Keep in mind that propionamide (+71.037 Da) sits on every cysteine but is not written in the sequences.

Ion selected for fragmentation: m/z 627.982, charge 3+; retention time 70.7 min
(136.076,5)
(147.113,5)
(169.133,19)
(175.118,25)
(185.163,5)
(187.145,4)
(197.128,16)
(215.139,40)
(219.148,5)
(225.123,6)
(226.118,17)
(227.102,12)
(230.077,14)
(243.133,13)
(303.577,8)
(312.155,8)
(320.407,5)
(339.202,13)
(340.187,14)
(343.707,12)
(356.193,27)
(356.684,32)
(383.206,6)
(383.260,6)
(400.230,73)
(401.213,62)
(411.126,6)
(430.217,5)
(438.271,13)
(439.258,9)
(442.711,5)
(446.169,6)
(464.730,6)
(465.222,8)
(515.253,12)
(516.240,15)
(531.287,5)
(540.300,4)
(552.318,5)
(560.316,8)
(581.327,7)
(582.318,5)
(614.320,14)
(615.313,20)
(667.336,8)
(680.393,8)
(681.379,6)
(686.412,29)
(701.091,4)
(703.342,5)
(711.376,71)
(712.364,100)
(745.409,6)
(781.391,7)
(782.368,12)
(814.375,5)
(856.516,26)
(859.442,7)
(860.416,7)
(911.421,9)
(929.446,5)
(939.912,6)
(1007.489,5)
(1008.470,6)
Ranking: {"ELPQLVNDNFPVDPQ[Deamidated]R": 0.75, "ELPQLVN[Deamidated]DNFPVDPQR": 0.10, "ELPQLVNDN[Deamidated]FPVDPQR": 0.05}
Protein match: S-formylglutathione hydrolase (ESD, Q08E20) | Neutral mass: 1880.924 Da
Ion assignments (first sequence): 175.12 [y1], 215.14 [a2], 225.12 [b2-H2O], 243.13 [b2], 312.16 [int PVD], 339.20 [int LPQ], 340.19 [b3], 356.68 [y6(2+)], 401.21 [y3], 430.22 [y7(2+)], 438.27 [int PQLV], 516.24 [y4], 581.33 [b5], 615.31 [y5], 667.34 [int PQLVND], 680.39 [b6], 712.36 [y6]

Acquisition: Source species: Bos taurus. Sample conditions: strain: German Holstein; material: kidney cortex and medulla; medium: total mixed ration, 15% crude protein. Proteins were cut into peptides with trypsin. The mass spectrometer was Q Exactive HF.